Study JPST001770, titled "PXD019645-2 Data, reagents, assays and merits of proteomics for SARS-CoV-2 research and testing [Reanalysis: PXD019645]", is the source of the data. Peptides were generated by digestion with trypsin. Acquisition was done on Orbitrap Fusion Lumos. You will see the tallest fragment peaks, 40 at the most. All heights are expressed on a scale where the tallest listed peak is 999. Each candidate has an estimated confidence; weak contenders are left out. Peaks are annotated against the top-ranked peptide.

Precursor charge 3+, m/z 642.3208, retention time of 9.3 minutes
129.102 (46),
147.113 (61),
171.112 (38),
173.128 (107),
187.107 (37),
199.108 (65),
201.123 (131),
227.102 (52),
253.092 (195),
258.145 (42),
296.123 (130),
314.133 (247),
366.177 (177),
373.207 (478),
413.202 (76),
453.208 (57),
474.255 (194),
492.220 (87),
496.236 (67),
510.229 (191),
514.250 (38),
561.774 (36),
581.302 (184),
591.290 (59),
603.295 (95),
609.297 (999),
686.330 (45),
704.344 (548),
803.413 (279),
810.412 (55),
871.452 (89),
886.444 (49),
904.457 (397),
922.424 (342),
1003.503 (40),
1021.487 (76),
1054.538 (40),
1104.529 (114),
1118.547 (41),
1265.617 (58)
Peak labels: 147.113 is y1 +K, 373.207 is y3 +PE, 187.107 is y3++, 474.255 is y4 +T, 603.295 is y5 +E, 704.344 is y6 +T, 803.413 is y7 +V, 904.457 is y8 +T, 1118.547 is y10 +DV, 253.092 is b2 +DH, 366.177 is b3 +L, 453.208 is b4 +S, 510.229 is b5 +G, 609.297 is b6 +V, 922.424 is b9 +PTD, 1021.487 is b10 +V, 561.774 is b11++ +T, 129.102 is y1-H2O, 258.145 is y2-H2O, 686.330 is y6-H2O, 886.444 is y8-H2O, 492.220 is b5-H2O, 591.290 is b6-H2O, 1104.529 is b11-H2O, 581.302 is a6, 171.112 is int(PT-CO), 173.128 is int(LS-CO), 199.108 is int(PT), 201.123 is int(LS), 227.102 is int(PE), 296.123 is int(PTD-H2O), 314.133 is int(PTD), 413.202 is int(VPTD), 514.250 is int(PTDVT)
Best candidate: DHLSGVPTDVTVTETPEK [firm]
Error: -1.0 ppm | Share of listed intensity explained: 94% | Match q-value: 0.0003 | Neutral mass: 1923.941 Da | Order not shown by the fragments: D1-H2, P7-T8, P16-E17